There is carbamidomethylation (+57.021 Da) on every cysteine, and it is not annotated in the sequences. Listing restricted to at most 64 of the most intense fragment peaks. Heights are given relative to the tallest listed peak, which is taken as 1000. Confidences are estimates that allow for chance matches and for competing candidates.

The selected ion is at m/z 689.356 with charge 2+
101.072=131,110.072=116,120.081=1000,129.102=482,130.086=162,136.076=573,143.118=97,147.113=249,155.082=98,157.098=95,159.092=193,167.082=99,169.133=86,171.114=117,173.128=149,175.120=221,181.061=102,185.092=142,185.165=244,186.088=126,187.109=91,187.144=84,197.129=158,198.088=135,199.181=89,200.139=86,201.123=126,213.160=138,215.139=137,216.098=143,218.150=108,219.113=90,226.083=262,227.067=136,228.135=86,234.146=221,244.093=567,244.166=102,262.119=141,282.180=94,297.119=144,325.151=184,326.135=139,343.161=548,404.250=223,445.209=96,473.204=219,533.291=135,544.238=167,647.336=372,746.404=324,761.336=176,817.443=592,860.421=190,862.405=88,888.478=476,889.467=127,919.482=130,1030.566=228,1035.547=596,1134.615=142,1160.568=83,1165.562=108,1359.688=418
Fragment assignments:
147.11: y1 +K
234.15: y2 +S
404.25: y4 +GI
533.29: y5 +E
647.34: y6 +N
746.40: y7 +V
817.44: y8 +A
888.48: y9 +A
1035.55: y10 +F
1134.62: y11 +V
244.09: b2 +QD
343.16: b3 +V
129.10: y1-H2O
130.09: y1-NH3
226.08: b2-H2O
227.07: b2-NH3
325.15: b3-H2O
326.14: b3-NH3
473.20: b4-NH3
544.24: b5-NH3
101.07: a1
216.10: a2
143.12: AV-CO internal
171.11: AV internal
173.13: IS-CO internal
201.12: IS internal
219.11: FA internal
120.08: immonium F
Proposed peptide: QDVFAAVNEGISK
Assignment confidence: near certain
Modified residues: none | Chemical formula: C60H96N16O21 | Backbone bonds with an ion: 10 of 12 | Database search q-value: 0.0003 | Precursor neutral mass: 1376.697 Da | Stretches of unproven order: Q1-D2, G10-I11

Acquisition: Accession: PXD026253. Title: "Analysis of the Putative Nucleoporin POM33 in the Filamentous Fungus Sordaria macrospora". organism=Sordaria macrospora. Mycelium grown 3 d in liquid BMM; anti-TagRFP-T immunoprecipitation on Protein G Dynabeads; SDS-PAGE, lanes cut into 4 pieces, tryptic in-gel digestion, C18 StageTips; nanoLC C18 94 min gradient, Q Exactive HF, top10 HCD DDA; MaxQuant LFQ. Recorded for this sample: material: mycelium; medium: biomalt maize medium (BMM), liquid; time: 3 days growth; extract: anti-TagRFP-T pulldown, in-gel tryptic digest. Enzyme used for proteolysis: trypsin. The experiment used Q Exactive HF as its mass spectrometer. The peak lists were processed by MaxQuant, which moves fragments of known charge to their 1+ m/z.